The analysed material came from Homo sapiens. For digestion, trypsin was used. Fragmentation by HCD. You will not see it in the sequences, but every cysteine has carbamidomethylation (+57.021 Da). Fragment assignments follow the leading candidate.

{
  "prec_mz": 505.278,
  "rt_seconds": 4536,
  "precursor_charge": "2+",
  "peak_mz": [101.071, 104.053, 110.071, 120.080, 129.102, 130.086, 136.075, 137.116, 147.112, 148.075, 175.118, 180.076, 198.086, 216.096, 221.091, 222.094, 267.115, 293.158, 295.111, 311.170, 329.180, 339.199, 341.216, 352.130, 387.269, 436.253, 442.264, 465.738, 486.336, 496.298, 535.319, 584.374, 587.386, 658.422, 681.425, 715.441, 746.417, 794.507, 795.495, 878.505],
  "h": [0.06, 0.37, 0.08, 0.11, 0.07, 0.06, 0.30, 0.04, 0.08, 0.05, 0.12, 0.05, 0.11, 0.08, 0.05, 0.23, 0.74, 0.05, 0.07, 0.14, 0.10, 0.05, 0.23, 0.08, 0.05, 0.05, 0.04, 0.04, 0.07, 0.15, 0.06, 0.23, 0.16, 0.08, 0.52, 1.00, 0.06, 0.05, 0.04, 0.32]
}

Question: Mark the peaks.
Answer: 175.118 is y1, 387.269 is y3, 486.336 is y4, 587.386 is y5, 658.422 is y6, 715.441 is y7, 878.505 is y8, 295.111 is b2, 352.130 is b3, 267.115 is a2, 221.091 is internal YG, 329.180 is internal GATV, 104.053 is immonium M, 136.075 is immonium Y

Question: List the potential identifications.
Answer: {"MYGATVIVR": "almost certain"}

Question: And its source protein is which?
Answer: Protein bicaudal C homolog 1 (BICC1, Q9H694), residues 247 to 255.

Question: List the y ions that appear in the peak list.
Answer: y1, y3, y4, y5, y6, y7 and y8.

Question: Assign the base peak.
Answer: m/z 715.441 is y7: the last 7 residues (GATVIVR), charge 1+.

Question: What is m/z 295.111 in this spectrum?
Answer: Ion: b2. m/z: 295.111. Corresponds to the first 2 residues (MY), charge 1+.